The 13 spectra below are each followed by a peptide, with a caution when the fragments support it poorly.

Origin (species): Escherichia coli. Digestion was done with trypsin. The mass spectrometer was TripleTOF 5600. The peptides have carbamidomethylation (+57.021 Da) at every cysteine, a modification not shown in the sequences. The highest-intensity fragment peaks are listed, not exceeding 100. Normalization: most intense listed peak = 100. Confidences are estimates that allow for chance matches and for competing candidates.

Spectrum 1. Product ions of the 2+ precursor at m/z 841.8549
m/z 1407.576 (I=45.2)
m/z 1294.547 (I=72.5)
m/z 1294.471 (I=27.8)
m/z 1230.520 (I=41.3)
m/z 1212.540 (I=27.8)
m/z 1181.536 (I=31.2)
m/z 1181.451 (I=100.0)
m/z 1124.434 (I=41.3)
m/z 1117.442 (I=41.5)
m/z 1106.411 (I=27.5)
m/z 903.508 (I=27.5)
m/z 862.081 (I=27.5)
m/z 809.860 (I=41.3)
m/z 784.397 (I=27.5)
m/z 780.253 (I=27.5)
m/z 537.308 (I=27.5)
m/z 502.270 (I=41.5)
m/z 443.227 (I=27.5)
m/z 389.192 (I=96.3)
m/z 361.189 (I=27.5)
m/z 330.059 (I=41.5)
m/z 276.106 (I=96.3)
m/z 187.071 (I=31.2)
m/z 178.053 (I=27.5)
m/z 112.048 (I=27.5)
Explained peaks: y10+ 1181.451, b2+ 276.106, b3+ 389.192, y11+ 1294.547, b4+ 502.270, prec-CH4SO++ 809.860, y9+ 1124.434, a3+ 361.189, y6+ 780.253, y9-H2O+ 1106.411
Sequence: M[+15.9949]QLIGGTWY[+79.9663]GGEM[+15.9949]K (90%)

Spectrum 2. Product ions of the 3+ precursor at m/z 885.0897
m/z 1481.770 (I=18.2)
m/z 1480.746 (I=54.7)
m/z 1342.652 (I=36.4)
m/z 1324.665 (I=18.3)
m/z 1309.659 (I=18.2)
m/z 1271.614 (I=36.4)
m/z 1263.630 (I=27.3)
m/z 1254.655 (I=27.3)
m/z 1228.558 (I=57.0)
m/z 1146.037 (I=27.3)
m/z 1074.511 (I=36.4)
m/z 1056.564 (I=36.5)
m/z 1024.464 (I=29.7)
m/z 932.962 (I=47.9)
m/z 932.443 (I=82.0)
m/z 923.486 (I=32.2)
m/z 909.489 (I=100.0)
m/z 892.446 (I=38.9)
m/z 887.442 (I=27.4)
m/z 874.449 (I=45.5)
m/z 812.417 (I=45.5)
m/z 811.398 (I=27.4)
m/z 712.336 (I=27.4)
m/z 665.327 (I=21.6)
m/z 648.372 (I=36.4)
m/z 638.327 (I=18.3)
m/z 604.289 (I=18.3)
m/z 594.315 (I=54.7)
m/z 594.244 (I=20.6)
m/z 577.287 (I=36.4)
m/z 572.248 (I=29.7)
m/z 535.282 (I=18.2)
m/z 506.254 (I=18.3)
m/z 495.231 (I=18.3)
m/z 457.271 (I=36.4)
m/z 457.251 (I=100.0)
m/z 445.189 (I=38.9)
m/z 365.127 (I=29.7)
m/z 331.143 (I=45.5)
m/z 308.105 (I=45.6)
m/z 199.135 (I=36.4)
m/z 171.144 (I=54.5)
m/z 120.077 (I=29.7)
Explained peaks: y4+ 457.251, y18++ 932.443, y5+ 594.315, int CGI 331.143, y7+ 812.417, int CGIN 445.189, y8-NH3+ 892.446, y5-NH3+ 577.287, y21++ 1074.511, y12+ 1271.614, y13+ 1342.652, int FCG 365.127, b8+ 887.442, y13-H2O+ 1324.665
Sequence: VVFCGINPGLS[+79.9663]SAGTGFPFAHPANR (45%); or VVFCGINPGLSS[+79.9663]AGTGFPFAHPANR (40%); or something unlisted (15%)
Localization is not certain.

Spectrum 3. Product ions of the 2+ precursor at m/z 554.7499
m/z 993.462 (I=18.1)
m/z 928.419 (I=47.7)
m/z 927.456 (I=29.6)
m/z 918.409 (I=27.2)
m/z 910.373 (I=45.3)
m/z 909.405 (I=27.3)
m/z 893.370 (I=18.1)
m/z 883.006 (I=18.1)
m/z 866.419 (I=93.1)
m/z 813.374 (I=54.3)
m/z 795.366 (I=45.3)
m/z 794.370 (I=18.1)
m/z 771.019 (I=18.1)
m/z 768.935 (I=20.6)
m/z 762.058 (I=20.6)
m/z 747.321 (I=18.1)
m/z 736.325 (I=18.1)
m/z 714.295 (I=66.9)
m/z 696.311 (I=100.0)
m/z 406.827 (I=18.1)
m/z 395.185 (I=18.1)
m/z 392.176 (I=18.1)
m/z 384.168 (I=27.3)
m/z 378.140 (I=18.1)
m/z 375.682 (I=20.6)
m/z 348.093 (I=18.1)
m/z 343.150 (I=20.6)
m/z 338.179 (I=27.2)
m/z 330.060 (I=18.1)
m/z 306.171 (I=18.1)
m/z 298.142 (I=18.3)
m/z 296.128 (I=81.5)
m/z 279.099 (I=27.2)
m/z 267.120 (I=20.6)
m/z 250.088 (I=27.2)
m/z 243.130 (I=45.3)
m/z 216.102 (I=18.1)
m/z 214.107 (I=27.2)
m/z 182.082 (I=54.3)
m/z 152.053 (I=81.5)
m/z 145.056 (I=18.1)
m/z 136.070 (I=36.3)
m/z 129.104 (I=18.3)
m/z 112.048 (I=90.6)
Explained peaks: y2+ 296.128, b8+ 714.295, y1+ 182.082, b9+ 813.374, b9-H2O+ 795.366, b10-NH3+ 910.373, b10-H2O+ 909.405, y2-NH3+ 279.099, y9-H2O+ 918.409, y3+ 395.185, y7-NH3+ 747.321
Sequence: ATGDGPSQVNY (90%)

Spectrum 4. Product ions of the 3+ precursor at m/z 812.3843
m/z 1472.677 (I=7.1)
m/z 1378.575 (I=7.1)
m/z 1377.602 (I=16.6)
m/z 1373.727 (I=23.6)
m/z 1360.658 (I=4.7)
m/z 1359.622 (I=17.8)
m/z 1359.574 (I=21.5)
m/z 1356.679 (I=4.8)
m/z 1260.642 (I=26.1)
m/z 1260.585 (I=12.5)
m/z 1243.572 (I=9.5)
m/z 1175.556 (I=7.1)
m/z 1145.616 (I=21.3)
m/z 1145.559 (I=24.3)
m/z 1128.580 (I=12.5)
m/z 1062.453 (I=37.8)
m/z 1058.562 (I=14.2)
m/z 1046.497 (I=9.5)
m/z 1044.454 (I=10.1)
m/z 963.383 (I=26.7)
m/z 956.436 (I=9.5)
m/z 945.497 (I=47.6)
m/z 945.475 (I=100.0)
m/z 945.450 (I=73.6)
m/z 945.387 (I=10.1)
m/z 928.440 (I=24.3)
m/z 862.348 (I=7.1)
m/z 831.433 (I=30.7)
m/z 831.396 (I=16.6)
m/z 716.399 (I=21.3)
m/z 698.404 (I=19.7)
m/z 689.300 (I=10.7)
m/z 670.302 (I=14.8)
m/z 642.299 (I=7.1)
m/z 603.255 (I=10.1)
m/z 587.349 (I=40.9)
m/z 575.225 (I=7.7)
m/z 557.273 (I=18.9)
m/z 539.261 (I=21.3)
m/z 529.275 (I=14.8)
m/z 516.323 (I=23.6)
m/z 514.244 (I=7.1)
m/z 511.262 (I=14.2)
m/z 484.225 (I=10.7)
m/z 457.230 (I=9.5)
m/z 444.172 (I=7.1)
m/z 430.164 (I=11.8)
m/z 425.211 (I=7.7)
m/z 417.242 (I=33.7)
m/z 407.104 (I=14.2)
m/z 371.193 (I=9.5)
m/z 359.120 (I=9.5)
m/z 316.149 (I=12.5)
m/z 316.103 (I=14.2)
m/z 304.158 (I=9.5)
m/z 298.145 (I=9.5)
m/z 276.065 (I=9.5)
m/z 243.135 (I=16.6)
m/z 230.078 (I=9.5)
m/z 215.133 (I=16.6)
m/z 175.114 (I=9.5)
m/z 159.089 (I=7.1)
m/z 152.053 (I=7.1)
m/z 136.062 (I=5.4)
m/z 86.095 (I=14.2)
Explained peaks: y8+ 945.475, y5+ 587.349, b9+ 1062.453, y3+ 417.242, y7+ 831.433, b8+ 963.383, y8-NH3+ 928.440, y10+ 1145.559, y4+ 516.323, b12-H2O+ 1359.574, b5-H2O+ 539.261, y6+ 716.399, b5+ 557.273, b2+ 243.135, b12+ 1377.602, b6-H2O+ 670.302, imm L/I 86.095, int MCD 407.104, y9+ 1058.562, int LDS 316.149, y11+ 1260.585, y10-NH3+ 1128.580, int NDE 359.120, int ND 230.078, int CD 276.065, y2+ 304.158, b4+ 371.193, y11-NH3+ 1243.572, b13-H2O+ 1472.677, y12-NH3+ 1356.679
Sequence: ELAGWMCDVLDSINDEAVIER (99%)

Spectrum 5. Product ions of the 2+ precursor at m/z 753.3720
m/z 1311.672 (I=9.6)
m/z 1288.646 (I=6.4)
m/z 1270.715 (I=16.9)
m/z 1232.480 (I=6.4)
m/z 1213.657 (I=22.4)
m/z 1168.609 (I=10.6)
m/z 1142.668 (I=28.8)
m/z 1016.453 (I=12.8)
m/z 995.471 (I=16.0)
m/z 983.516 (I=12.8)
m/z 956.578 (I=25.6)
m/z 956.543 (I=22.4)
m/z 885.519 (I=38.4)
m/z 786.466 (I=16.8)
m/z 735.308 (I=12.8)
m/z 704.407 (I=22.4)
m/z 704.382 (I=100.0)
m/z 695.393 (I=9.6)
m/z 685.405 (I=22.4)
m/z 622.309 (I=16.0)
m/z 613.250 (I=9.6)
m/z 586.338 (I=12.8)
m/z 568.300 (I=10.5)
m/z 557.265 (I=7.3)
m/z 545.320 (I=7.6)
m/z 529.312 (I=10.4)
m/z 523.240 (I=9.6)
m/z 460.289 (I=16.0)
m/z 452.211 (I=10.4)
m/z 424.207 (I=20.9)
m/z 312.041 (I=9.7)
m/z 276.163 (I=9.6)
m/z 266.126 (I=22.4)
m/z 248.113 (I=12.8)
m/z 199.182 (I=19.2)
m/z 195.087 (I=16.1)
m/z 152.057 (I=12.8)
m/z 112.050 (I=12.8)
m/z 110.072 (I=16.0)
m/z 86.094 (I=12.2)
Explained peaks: prec-H3PO4++ 704.382, y9-H3PO4+ 885.519, b3+ 266.126, y7-H3PO4+ 685.405, y10-H3PO4+ 956.543, y12-H3PO4+ 1213.657, a4+ 424.207, y13-H3PO4+ 1270.715, b2+ 195.087, imm H 110.072, y4+ 460.289, b6+ 622.309, b3-H2O+ 248.113, y6-H3PO4+ 586.338, imm L/I 86.094, b4+ 452.211, y5-H3PO4+ 529.312, y2+ 276.163, b5+ 523.240
Sequence: HGAWAVTVGS[+79.9663]AITR (98%)

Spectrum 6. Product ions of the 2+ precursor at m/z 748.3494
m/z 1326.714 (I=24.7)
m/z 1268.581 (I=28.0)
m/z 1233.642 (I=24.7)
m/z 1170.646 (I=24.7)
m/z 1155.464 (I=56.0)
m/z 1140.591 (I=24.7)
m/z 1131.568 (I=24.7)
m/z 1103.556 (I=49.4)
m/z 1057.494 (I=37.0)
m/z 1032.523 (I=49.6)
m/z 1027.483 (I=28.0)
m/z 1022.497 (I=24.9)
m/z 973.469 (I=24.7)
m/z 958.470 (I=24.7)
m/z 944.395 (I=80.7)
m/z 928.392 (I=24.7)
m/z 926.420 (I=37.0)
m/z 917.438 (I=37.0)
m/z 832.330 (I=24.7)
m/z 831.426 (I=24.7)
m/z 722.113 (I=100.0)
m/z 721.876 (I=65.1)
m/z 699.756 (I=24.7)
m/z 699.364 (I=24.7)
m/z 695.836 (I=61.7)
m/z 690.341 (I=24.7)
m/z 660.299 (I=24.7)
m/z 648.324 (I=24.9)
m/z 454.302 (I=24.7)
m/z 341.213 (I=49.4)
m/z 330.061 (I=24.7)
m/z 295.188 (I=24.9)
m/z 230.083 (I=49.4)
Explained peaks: y9-H3PO4+ 944.395, y10+ 1155.464, b3+ 341.213, y10-H3PO4+ 1057.494, b4+ 454.302, y6+ 660.299, prec-H3PO4++ 699.364
Sequence: NIILSS[+79.9663]QPGTDDR (70%); or NIILS[+79.9663]SQPGTDDR (20%)
Localization is not certain.

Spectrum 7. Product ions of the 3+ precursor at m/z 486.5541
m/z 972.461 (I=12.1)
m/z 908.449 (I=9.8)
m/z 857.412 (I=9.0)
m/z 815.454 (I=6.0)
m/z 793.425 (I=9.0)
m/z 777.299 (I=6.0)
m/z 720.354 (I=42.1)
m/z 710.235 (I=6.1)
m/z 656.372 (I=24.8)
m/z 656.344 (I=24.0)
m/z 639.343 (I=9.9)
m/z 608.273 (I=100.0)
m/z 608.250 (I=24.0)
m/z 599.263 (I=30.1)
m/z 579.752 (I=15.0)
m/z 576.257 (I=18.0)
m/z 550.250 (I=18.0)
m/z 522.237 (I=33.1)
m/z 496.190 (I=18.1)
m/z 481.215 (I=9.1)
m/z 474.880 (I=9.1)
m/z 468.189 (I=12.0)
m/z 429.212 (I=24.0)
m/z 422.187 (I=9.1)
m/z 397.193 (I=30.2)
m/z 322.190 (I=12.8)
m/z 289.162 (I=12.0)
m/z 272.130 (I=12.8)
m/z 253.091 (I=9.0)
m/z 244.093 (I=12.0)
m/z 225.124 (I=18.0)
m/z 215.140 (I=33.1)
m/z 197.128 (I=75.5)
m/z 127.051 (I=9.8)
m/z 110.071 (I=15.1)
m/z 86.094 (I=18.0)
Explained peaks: y11++ 608.273, y6+ 720.354, a2+ 215.140, y9++ 522.237, y11-H2O++ 599.263, y7++ 429.212, imm L/I 86.094, b2-H2O+ 225.124, y4+ 550.250, b11-H2O++ 576.257, imm H 110.071, y10++ 579.752, y2-NH3+ 272.130, int GDA 244.093, y2+ 289.162, y7+ 857.412
Sequence: EIGDADHGLNM[+15.9949]NR (99%)

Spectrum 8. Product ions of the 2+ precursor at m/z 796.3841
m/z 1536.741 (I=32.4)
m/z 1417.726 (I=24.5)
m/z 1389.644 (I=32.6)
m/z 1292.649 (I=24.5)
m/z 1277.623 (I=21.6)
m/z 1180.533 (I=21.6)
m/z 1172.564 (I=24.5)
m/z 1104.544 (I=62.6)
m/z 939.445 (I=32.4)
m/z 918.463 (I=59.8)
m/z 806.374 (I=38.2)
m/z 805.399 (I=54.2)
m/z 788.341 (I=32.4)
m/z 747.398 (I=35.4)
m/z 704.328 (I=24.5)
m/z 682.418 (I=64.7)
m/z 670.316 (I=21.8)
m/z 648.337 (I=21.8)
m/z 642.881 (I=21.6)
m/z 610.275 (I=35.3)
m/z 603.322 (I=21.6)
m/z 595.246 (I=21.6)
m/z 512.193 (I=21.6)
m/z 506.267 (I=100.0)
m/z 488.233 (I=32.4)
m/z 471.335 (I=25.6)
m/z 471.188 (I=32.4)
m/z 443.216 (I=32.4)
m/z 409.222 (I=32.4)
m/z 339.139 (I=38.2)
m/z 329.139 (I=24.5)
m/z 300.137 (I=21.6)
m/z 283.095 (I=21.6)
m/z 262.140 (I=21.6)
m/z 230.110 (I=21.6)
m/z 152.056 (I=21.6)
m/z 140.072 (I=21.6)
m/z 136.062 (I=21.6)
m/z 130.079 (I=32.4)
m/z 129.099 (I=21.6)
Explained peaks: y4+ 506.267, y9+ 1104.544, y8+ 918.463, y7+ 805.399, y12-NH3+ 1389.644, b5-NH3+ 471.188, y11+ 1292.649, y2+ 262.140, b3+ 300.137
Sequence: NANSTWLNGQPFDK (90%)

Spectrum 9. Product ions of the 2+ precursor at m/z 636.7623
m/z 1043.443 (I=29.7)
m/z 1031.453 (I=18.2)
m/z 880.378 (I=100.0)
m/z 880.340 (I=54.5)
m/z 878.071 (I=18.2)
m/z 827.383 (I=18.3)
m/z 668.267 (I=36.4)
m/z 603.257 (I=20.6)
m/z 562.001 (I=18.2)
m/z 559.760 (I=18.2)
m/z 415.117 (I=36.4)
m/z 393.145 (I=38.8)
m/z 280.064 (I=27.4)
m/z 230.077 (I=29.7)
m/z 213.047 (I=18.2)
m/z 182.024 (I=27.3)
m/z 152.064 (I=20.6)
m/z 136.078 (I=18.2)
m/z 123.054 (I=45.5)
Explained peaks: y7+ 880.378, b3+ 393.145, b2+ 230.077, y8+ 1043.443, imm Y 136.078, b2-NH3+ 213.047
Sequence: NDYPDDYNEK (60%); or something unlisted (40%)

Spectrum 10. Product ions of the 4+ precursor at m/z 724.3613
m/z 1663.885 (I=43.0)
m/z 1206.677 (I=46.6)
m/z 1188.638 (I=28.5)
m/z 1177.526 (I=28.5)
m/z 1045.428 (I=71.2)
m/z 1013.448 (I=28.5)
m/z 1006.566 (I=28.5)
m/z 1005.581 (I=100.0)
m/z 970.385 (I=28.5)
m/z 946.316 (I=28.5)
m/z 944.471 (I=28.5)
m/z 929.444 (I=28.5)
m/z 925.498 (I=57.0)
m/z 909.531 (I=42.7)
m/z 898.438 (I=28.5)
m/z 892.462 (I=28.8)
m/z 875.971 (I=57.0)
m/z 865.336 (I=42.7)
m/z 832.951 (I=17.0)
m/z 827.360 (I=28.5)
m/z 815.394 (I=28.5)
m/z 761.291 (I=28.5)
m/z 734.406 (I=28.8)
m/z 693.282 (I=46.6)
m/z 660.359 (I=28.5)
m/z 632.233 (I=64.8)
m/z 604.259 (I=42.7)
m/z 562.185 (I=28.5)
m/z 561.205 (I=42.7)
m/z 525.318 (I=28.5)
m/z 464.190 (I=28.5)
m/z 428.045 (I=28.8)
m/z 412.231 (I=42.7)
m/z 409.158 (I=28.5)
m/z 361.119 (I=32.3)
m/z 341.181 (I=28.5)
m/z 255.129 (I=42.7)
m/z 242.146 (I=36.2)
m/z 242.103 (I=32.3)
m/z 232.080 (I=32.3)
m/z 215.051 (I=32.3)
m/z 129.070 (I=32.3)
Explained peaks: y10+ 1005.581, b10+ 1045.428, b6+ 632.233, y17++ 875.971, y18++ 925.498, y12+ 1206.677, y16+ 1663.885, y4+ 412.231, b5+ 561.205, b3+ 361.119, y5+ 525.318, b7+ 761.291, y12-H2O+ 1188.638
Sequence: ACEEAAEGQVVSPVNFNSPGQVVIAGHK (90%)

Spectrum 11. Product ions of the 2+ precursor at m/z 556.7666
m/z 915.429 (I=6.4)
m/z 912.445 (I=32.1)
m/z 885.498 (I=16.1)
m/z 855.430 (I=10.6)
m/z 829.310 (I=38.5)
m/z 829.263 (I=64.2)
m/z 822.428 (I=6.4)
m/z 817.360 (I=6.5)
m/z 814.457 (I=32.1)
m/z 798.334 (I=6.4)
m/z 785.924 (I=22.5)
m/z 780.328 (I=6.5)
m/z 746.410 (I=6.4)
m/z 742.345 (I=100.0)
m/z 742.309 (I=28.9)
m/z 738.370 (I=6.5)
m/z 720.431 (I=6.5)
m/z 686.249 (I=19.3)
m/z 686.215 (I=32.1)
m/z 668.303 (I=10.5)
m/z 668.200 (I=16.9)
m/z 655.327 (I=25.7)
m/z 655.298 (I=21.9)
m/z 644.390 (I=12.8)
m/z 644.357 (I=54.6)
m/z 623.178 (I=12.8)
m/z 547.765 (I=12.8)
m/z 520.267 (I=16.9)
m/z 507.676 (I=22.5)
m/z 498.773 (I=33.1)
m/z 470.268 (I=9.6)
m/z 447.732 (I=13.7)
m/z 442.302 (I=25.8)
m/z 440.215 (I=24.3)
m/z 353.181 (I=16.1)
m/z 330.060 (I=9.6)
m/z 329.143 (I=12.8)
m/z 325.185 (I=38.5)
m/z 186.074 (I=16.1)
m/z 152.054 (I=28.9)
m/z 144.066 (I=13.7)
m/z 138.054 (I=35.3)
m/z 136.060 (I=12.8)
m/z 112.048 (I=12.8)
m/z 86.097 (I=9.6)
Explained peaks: y6+ 742.345, y6-H3PO4+ 644.357, y8-H3PO4+ 814.457, y8+ 912.445, y4-H3PO4+ 442.302, b5-H2O+ 440.215, y5+ 655.298, b4-H2O+ 353.181, y9-H3PO4+ 885.498, prec-H2O++ 547.765, y7+ 855.430, imm L/I 86.097
Sequence: EAGLSDLS[+79.9663]LK (98%)

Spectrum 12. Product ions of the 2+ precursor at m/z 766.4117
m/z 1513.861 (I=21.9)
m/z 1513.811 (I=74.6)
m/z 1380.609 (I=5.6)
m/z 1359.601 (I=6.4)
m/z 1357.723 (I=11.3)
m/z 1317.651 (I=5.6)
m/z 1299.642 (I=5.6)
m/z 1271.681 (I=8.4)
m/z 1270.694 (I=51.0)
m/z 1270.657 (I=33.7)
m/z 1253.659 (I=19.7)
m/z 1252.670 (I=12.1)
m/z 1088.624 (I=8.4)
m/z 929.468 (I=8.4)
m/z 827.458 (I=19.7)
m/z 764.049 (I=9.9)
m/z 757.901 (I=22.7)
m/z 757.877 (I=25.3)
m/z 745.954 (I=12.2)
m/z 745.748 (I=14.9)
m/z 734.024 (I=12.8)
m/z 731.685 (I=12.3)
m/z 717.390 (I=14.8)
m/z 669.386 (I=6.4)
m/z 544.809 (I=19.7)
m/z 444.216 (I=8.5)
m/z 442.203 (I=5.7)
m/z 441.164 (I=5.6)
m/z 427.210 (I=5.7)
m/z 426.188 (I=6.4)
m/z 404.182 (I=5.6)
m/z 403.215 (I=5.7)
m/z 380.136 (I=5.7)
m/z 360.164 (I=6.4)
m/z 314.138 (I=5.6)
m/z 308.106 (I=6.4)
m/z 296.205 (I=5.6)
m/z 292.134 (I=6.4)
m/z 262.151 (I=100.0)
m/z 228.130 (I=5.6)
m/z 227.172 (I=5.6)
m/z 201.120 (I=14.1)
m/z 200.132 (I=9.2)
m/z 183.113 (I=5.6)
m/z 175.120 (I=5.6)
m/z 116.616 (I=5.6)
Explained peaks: y2+ 262.151, b11+ 1270.657, prec-NH3++ 757.901, y9++ 544.809, b11-NH3+ 1253.659, b11-H2O+ 1252.670, b12+ 1357.723, b4+ 444.216, b8+ 929.468, y9+ 1088.624, y1+ 175.120
Sequence: QVTDLRSELLDSR (90%)

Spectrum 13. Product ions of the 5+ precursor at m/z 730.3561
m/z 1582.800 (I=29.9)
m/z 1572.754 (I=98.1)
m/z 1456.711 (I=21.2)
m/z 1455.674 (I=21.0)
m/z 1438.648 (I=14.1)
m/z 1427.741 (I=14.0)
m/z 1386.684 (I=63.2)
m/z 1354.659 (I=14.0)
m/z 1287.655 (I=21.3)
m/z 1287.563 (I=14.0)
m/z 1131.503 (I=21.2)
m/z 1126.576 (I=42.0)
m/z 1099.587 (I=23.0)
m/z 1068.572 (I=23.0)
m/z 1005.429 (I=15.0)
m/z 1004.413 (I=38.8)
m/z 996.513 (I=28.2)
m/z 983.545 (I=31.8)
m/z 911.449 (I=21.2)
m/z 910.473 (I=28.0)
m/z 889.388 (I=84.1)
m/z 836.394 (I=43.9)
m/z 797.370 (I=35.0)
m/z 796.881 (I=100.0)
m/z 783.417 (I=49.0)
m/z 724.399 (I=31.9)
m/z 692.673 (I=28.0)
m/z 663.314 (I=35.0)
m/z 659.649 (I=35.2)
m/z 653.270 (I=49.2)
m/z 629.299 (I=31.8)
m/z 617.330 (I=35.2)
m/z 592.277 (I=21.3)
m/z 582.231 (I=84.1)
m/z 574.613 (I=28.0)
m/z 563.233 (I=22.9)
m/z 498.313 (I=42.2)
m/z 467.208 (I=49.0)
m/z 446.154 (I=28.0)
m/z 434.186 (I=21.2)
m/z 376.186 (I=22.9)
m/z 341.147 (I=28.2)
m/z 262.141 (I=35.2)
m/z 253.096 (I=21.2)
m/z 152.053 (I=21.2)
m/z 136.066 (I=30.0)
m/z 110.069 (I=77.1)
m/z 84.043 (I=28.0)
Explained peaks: b14++ 796.881, y14+ 1572.754, b5+ 582.231, y8+ 889.388, imm H 110.069, y12+ 1386.684, b6+ 653.270, b4+ 467.208, y9+ 1004.413, y2+ 262.141, b17+++ 659.649, a1+ 84.043, int SEND 446.154, b18+++ 692.673, y3+ 376.186, int HD 253.096, b10+ 1131.503, b13+ 1455.674, b13-NH3+ 1438.648
Sequence: [-17.0265]-QAFHDASFMLRPAHQQQVADILRDPEASENDK (90%)